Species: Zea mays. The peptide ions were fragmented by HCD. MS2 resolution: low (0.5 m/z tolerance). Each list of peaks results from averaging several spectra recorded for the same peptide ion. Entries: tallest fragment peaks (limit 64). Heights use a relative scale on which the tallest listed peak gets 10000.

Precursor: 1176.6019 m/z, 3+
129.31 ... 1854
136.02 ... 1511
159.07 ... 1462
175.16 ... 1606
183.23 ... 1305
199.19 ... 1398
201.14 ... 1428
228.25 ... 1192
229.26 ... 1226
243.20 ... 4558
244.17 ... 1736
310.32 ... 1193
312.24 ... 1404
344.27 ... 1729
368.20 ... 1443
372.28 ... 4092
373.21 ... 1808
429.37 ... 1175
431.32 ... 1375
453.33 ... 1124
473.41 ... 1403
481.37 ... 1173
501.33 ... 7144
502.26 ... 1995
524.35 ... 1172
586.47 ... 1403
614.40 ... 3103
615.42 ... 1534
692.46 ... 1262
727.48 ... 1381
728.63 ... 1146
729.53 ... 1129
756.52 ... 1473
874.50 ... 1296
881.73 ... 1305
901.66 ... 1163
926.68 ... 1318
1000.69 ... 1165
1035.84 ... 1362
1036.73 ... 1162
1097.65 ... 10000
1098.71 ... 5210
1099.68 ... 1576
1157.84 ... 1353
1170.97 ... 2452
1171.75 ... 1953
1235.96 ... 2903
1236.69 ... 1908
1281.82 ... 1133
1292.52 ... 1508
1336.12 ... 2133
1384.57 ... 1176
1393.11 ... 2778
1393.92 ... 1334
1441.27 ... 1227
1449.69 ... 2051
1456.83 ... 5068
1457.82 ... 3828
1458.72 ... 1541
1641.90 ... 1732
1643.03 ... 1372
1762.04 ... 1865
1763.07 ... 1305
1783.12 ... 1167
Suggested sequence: QFIEILNSLGVEDVETVGKPFDPMLHEAIMR, 0.90
Mods: none; Backbone bonds with an ion: 14 of 30
Fragment ions: 175.16 [y1+]; 310.32 [y5++]; 372.28 [b3-NH3+]; 473.41 [y4-NH3+ or b8++]; 614.40 [b5-NH3+]; 615.42 [b5-NH3+ isotope]; 727.48 [b6-NH3+]; 756.52 [y6+]; 1000.69 [y8+]; 1035.84 [y18++]; 1097.65 [y9+]; 1098.71 [y9+ isotope]; 1157.84 [y20++]; 1170.97 [precursor-H2O+++]; 1235.96 [y22++]; 1292.52 [y23++]; 1336.12 [y24++]; 1393.11 [y25++]; 1449.69 [y26++]; 1456.83 [y12+]; 1457.82 [y12+ isotope]; 1641.90 [y14+]; 1643.03 [y14+ isotope]